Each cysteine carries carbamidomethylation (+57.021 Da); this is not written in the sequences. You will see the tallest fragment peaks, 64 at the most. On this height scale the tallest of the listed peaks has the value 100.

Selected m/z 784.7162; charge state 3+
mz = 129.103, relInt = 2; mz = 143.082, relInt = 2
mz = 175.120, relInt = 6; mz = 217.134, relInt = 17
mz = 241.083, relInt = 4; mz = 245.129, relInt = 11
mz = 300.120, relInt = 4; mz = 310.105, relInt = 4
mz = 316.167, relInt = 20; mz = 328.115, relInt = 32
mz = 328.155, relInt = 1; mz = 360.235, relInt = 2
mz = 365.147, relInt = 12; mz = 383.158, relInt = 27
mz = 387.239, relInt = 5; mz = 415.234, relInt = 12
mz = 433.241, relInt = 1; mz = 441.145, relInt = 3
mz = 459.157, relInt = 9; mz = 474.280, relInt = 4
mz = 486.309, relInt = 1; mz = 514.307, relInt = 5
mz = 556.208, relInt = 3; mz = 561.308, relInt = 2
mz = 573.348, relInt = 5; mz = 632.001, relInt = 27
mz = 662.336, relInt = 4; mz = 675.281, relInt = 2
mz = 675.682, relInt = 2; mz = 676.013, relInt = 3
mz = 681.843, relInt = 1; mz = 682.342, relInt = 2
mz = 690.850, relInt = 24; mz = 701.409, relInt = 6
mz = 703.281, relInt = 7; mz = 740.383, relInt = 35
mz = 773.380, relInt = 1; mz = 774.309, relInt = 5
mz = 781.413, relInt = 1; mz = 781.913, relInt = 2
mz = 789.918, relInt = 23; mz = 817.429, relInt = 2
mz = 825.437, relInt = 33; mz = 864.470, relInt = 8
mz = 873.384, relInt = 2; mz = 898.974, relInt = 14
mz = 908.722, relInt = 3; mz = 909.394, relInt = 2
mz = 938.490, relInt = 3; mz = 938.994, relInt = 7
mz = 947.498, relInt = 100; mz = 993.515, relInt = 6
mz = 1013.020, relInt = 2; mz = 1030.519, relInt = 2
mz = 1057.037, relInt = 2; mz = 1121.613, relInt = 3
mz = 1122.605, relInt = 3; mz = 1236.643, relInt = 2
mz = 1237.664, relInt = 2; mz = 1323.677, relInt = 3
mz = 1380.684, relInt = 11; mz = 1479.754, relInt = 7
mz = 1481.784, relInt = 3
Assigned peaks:
  175.120 y1
  217.134 int PF-CO
  241.083 b2
  245.129 int PF
  300.120 a3
  310.105 b3-H2O
  316.167 int PFA
  328.115 b3
  360.235 y3
  415.234 int PFAV
  441.145 b4-H2O
  459.157 b4
  474.280 y4
  514.307 int PFAVV
  556.208 b5
  561.308 y9^2
  573.348 y5
  662.336 y11^2
  675.281 a6
  675.682 y18^3
  676.013 y18^3+i
  681.843 y12-H2O^2
  682.342 y12-NH3^2
  690.850 y12^2
  701.409 y6
  703.281 b6
  740.383 y13^2
  774.309 b7
  789.918 y14^2
  825.437 y15^2
  864.470 y7
  873.384 b8
  898.974 y16^2
  938.490 y17-H2O^2
  938.994 y17-NH3^2
  947.498 y17^2
  993.515 y8
  1013.020 y18^2
  1121.613 y9
  1236.643 y10
  1323.677 y11
  1380.684 y12
  1479.754 y13
Proposed peptides:
- [Gln->pyro-Glu]-QESMPFAVVGSDKEYQVNGKR, probability 99%
Error: +2.2 ppm; Intensity explained: 82%; Bonds covered: 18 of 20; Species: Homo sapiens; Neutral mass: 2351.127 Da

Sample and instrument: Sample from Homo sapiens. Digestion enzyme: trypsin. Spectra were acquired by HCD fragmentation.